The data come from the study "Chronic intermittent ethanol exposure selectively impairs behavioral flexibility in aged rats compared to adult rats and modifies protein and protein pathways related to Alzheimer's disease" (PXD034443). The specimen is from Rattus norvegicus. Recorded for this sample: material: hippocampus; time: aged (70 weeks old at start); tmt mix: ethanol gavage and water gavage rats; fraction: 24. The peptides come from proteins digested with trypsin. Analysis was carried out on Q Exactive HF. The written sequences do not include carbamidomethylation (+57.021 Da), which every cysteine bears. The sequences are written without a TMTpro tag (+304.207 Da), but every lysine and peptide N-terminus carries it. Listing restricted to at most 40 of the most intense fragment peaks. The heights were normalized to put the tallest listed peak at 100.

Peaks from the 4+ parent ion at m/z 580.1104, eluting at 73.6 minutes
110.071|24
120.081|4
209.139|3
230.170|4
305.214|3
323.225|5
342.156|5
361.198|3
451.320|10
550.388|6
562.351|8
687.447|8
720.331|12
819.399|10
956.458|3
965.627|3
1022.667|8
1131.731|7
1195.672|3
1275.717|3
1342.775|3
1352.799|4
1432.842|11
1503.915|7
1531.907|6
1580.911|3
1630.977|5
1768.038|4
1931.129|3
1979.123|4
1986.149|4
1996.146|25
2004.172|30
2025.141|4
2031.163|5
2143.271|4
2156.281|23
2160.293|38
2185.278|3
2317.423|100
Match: no peptide assigned
Neutral mass: 2316.412 Da